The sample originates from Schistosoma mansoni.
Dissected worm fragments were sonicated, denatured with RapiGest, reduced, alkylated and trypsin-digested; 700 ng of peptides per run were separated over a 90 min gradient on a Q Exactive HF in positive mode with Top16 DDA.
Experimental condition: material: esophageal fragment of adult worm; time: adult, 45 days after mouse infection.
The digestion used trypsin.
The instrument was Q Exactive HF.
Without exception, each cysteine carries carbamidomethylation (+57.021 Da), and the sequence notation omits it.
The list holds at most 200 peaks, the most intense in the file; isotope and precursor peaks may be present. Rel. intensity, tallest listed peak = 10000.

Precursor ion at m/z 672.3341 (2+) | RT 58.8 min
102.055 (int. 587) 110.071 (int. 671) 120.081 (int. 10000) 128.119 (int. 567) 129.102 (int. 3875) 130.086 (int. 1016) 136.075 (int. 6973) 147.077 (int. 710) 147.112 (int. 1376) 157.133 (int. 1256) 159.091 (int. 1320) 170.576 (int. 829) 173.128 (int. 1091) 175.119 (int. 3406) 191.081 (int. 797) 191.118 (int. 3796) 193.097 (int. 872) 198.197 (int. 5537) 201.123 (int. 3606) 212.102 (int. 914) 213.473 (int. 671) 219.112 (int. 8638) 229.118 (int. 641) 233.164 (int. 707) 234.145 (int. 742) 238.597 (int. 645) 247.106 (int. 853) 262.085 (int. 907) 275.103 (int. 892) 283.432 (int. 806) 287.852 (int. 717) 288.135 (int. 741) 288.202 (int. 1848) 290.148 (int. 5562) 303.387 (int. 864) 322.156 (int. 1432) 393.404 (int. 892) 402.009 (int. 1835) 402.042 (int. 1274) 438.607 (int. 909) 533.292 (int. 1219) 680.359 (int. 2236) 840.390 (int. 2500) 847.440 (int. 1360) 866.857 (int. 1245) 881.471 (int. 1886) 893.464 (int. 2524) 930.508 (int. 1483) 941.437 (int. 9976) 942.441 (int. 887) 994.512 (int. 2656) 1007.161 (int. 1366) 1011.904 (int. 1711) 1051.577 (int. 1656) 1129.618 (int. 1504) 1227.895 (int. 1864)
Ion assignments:
147.11  y1
234.15  y2
533.29  y5
680.36  y6
840.39  y7
941.44  y8
219.11  b2
290.15  b3
129.10  y1-H2O
130.09  y1-NH3
191.12  a2
173.13  int(LS-CO)
201.12  int(LS)
262.09  int(TC)
102.06  immonium E
120.08  immonium F
942.44  y8 M+1
Candidate peptides: {"FAAITCFGELSK": "99%"}
PTMs: only the fixed ones | Intensity explained: 50% | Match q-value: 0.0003 | Stretches of unproven order: F1-A2, G8-L10